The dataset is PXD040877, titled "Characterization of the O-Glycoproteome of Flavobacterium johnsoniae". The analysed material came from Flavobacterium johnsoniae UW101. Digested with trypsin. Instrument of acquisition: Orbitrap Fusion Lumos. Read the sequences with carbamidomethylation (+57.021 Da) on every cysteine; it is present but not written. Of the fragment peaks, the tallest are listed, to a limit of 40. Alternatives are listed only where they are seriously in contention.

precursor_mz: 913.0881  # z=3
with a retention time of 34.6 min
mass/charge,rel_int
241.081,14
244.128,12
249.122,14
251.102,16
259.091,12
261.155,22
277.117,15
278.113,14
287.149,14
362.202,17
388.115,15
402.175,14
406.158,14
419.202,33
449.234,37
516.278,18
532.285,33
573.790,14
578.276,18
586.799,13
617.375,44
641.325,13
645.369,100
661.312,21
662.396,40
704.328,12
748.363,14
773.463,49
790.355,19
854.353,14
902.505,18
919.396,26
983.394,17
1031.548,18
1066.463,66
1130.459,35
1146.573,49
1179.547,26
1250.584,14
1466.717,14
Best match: FRDLLKEEDYNAIFEEM(+15.99)ESTNK (prob. 0.99)
Formula: C119H181N29O43S
Monoisotopic mass: 2736.2589 Da
Precursor mass error: -6.0 ppm
Matched intensity: 86%
Bonds covered: 14 of 21
Species: Flavobacterium johnsoniae
Order not fixed by the main ion series: F1-D3, Y10-I13, E16-M17, N21-K22
Ions assigned:
241.081,internal EE-H2O
244.128,y2-NH3
249.122,internal FE-CO
259.091,internal EE
261.155,y2
277.117,internal FE
278.113,internal YN
287.149,b2-NH3
362.202,y3
402.175,b3-NH3
406.158,internal FEE
419.202,b3
449.234,y4
516.278,b8++
532.285,b4
573.790,b9++
578.276,y5
617.375,a5
645.369,b5
661.312,y6-CH4SO
773.463,b6
790.355,y7-CH4SO
854.353,y7
902.505,b7
919.396,y8-CH4SO
983.394,y8
1031.548,b8
1066.463,y9-CH4SO
1130.459,y9
1146.573,b9
1179.547,y10-CH4SO
1250.584,y11-CH4SO